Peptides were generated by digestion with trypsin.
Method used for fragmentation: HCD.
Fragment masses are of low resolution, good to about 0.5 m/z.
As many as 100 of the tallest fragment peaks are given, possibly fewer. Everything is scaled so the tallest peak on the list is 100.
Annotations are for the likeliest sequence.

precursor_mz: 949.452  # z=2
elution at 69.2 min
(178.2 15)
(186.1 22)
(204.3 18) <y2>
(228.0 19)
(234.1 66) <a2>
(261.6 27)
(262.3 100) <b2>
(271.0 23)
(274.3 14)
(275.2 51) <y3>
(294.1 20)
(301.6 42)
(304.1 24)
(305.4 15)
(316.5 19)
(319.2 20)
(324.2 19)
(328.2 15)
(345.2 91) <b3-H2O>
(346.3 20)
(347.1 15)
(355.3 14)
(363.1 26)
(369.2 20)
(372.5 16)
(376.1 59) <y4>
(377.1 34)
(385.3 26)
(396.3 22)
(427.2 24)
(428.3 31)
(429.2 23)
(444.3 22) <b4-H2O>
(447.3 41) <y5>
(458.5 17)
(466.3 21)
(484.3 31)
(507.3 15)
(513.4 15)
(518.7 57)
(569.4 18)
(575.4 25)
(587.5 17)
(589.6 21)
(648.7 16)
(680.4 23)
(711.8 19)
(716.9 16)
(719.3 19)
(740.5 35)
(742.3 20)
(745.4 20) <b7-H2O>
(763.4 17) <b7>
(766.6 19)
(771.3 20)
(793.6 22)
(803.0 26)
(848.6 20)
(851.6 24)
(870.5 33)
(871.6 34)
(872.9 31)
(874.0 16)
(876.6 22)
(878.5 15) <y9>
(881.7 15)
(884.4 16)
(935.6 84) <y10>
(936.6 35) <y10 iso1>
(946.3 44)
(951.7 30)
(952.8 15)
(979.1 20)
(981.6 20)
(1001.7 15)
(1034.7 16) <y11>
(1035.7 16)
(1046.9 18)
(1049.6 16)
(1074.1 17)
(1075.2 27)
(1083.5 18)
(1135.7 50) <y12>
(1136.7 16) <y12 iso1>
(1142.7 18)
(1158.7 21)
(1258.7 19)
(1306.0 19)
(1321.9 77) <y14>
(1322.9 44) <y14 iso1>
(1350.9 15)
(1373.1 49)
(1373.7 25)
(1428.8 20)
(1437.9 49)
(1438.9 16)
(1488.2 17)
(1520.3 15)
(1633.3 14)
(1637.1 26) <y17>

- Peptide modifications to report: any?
  Yes, oxidation on M12.

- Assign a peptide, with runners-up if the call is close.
  NFTVDGETVGNM(+15.99)VAATAGK
Conf.: very strong

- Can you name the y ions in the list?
  y2, y3, y4, y5, y9, y10, y11, y12, y14 and y17.

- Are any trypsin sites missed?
  No site was missed.